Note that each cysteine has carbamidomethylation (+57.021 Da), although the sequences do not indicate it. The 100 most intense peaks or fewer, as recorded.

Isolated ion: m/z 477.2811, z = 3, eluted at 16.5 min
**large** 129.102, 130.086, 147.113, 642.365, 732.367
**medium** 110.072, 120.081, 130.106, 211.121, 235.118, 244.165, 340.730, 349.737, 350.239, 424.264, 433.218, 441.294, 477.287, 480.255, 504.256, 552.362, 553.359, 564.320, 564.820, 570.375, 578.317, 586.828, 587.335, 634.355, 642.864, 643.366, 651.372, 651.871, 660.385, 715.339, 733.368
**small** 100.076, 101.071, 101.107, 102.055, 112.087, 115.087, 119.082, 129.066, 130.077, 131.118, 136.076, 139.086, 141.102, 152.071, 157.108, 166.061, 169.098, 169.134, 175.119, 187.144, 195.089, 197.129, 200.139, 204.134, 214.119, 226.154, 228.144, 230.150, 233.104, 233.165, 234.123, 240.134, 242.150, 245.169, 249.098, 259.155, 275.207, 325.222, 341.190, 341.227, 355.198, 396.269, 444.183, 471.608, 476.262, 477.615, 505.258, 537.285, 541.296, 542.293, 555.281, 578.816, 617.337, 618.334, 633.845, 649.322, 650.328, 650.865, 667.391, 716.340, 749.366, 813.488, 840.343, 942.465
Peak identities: 129.102 is y1-H2O, 732.367 is b6, 642.365 is b11^2, 130.086 is y1-NH3, 147.113 is y1, 349.737 is y6^2, 642.864 is b11^2+i, 733.368 is b6+i, 504.256 is b4, 350.239 is y6^2+i, 120.081 is imm(F), 433.218 is b3, 480.255 is b8^2, 715.339 is b6-NH3, 424.264 is internal ARPV, 130.106 is y1-H2O+i, 643.366 is b11^2+2i, 578.317 is b10^2, 617.337 is b5, 505.258 is b4+i, 341.227 is y6-NH3^2, 112.087 is imm(R-NH3), 633.845 is b11-NH3^2, 716.340 is b6-NH3+i, 101.107 is imm(K), 578.816 is b10^2+i, 813.488 is y7, 325.222 is internal PVK, 275.207 is y2, 102.055 is imm(E), 476.262 is a4, 471.608 is prec-NH3^3
Leading candidate: RFEALDARPVKK
Confidence: secure
Modifications: none | Error: +0.9 ppm | Share of listed intensity explained: 59% | Bonds covered: 7 of 11 | Source protein: Dehydratase large subunit (HMP0721_1963, E6MIX8) | Position in protein: 5-16 | Observed mass: 1428.821 Da | Residues the ladder does not order: R1-E3, A7-R8, P9-V10

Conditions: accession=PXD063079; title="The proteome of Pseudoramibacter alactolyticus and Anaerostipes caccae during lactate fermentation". The study covers Anaerostipes caccae and Pseudoramibacter alactolyticus. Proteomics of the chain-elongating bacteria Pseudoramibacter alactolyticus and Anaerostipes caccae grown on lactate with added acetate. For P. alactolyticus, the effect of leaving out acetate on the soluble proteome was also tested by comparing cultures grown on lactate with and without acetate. Recorded for this sample: material: cells; time: mid-exponential phase. The protease used was trypsin. The fragmentation method was HCD, and the measurements were made on Q Exactive.